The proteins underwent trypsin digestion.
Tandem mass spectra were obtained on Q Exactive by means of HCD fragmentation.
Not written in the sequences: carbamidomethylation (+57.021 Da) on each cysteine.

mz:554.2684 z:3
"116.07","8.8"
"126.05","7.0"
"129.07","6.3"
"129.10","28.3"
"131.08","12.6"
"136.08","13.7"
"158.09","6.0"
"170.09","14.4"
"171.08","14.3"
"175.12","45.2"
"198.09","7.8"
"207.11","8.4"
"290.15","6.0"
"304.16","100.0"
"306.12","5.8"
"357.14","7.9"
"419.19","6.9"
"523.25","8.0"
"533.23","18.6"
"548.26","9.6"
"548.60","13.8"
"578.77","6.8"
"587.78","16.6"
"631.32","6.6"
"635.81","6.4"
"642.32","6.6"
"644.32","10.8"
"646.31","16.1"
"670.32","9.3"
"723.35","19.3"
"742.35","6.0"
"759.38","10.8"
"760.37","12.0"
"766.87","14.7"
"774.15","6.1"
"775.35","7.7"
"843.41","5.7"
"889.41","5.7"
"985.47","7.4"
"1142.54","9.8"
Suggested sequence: QSGTLERNELNDER
Estimated confidence: almost certain, 99%
Mods: none; Calculated monoisotopic mass: 1659.7812 Da; Share of listed intensity explained: 63%; Cleavages seen: 12 of 13; Order not fixed by the main ion series: G3-T4
Annotation:
"116.07","8.8" [unassigned]
"126.05","7.0" [unassigned]
"129.07","6.3" [unassigned]
"129.10","28.3" [unassigned]
"131.08","12.6" [unassigned]
"136.08","13.7" [unassigned]
"158.09","6.0" [y1-NH3]
"170.09","14.4" [unassigned]
"171.08","14.3" [unassigned]
"175.12","45.2" [y1]
"198.09","7.8" [b2-H2O]
"207.11","8.4" [unassigned]
"290.15","6.0" [unassigned]
"304.16","100.0" [y2]
"306.12","5.8" [unassigned]
"357.14","7.9" [b4-NH3]
"419.19","6.9" [y3]
"523.25","8.0" [y8++]
"533.23","18.6" [y4]
"548.26","9.6" [parent-H2O+++]
"548.60","13.8" [parent-NH3+++]
"578.77","6.8" [y9-H2O++]
"587.78","16.6" [y9++]
"631.32","6.6" [unassigned]
"635.81","6.4" [y10-NH3++]
"642.32","6.6" [unassigned]
"644.32","10.8" [y10++]
"646.31","16.1" [y5]
"670.32","9.3" [b12-H2O++]
"723.35","19.3" [y12++]
"742.35","6.0" [unassigned]
"759.38","10.8" [unassigned]
"760.37","12.0" [unassigned]
"766.87","14.7" [y13++]
"774.15","6.1" [unassigned]
"775.35","7.7" [y6]
"843.41","5.7" [unassigned]
"889.41","5.7" [y7]
"985.47","7.4" [unassigned]
"1142.54","9.8" [unassigned]